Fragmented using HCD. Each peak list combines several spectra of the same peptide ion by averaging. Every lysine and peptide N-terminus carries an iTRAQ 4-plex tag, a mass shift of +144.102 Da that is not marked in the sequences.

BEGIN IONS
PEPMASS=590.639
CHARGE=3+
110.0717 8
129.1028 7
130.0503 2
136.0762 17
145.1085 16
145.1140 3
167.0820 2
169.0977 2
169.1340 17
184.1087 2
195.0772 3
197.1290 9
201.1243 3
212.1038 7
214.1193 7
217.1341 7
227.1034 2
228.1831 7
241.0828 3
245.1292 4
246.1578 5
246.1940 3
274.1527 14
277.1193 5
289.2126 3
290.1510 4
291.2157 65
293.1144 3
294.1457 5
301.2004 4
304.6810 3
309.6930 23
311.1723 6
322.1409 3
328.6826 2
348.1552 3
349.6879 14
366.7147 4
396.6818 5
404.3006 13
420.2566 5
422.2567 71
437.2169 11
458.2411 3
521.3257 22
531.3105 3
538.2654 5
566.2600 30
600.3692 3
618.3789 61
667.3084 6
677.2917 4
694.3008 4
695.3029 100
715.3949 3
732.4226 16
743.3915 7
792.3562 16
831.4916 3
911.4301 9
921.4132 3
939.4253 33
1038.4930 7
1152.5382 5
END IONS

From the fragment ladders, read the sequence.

Precursor: m/z 590.639; charge: 3+; neutral mass: 1768.895 Da.

y ions in order from the C-terminus, measured from water plus a proton (19.018):
y1 291.2157: +272.1979 = K(+144.10)
y2 422.2567: +131.0410 = M
y3 521.3257: +99.0690 = V
y4 618.3789: +97.0532 = P
y5 732.4226: +114.0437 = N
y6 831.4916: +99.0690 = V
From the last y ion to the intact peptide (MH+): 938.41 = a gap (residues unknown)

b fragments, read from the N-terminus, starting with one proton (1.007):
b1 274.1527: +273.1454 = E with the terminal +144.10
b2 437.2169: +163.0642 = Y
b3 566.2600: +129.0431 = E
b4 695.3029: +129.0429 = E
b5 792.3562: +97.0533 = P
b6 939.4253: +147.0691 = F
b7 1038.4930: +99.0677 = V
b8 1152.5382: +114.0452 = N

The sequence assigned to this spectrum is EYEEPFVNPVMK, and its computed mass is 1768.895 Da.

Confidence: 99%
Interpreted peaks: y1 291.2157, y2 422.2567, y3 521.3257, y4 618.3789, y4++ 309.6930, y5 732.4226, y5++ 366.7147, y6 831.4916, b1 274.1527, b2 437.2169, b3 566.2600, b4 695.3029, b5 792.3562, b6 939.4253, b7 1038.4930, b8 1152.5382, y4-H2O 600.3692, y5-NH3 715.3949, b4-H2O 677.2917, b6-H2O 921.4132, a1 246.1578, a3 538.2654, a4 667.3084, a6 911.4301, internal-PV-CO 169.1340, internal-NP-CO 184.1087, internal-PV 197.1290, internal-NP 212.1038, internal-VN 214.1193, internal-PF-CO 217.1341, internal-EP 227.1034, internal-PF 245.1292, internal-YE 293.1144, internal-VNP 311.1723, internal-PFVN 458.2411, imm Y 136.0762, intact tag 145.1085